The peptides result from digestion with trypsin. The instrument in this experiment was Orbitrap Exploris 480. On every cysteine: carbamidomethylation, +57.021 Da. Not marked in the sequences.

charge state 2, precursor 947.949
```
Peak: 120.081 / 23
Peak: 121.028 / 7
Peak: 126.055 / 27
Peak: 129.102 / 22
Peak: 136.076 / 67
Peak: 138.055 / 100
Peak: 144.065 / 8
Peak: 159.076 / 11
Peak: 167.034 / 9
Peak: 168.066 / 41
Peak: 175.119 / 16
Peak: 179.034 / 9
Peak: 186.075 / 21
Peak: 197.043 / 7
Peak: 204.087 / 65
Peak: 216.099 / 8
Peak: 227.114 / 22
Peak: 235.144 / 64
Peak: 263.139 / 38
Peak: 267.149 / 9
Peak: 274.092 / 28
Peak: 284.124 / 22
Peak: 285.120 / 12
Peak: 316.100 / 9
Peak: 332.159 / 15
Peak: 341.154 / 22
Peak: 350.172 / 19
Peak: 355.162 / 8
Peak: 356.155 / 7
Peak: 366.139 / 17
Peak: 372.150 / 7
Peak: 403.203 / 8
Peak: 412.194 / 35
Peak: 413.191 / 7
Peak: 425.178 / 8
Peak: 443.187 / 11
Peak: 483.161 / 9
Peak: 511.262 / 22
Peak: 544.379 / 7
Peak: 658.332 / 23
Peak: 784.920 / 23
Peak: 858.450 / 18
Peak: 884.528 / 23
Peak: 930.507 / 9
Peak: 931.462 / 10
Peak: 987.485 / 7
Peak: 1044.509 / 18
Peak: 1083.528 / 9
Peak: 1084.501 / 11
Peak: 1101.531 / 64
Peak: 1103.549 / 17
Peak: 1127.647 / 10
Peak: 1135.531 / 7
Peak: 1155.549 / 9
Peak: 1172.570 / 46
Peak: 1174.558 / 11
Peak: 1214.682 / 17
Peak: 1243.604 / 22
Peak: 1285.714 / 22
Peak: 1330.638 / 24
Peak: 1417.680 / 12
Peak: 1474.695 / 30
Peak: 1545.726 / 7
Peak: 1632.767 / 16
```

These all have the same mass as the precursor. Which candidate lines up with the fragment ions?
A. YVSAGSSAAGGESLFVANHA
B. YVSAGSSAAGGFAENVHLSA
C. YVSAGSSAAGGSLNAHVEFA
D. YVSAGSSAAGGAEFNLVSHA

A = YVSAGSSAAGGESLFVANHA. b and y ions that find a matching peak: 18 for A, 12 for B, 12 for C and 13 for D.

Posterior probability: 0.99
Fragment ions:
120.081	immonium F
136.076	immonium Y
159.076	int(SA)
216.099	int(SAG)
227.114	y(2)
235.144	a(2)
263.139	b(2)
332.159	b(3)-H2O
341.154	y(3)
350.172	b(3)
403.203	b(4)-H2O
412.194	y(4)
511.262	y(5)
658.332	y(6)
858.450	y(8)
987.485	y(9)
1044.509	y(10)
1083.528	y(11)-H2O
1084.501	y(11)-NH3
1101.531	y(11)
1155.549	y(12)-NH3
1172.570	y(12)
1243.604	y(13)
1330.638	y(14)
1417.680	y(15)
1474.695	y(16)
1545.726	y(17)
1632.767	y(18)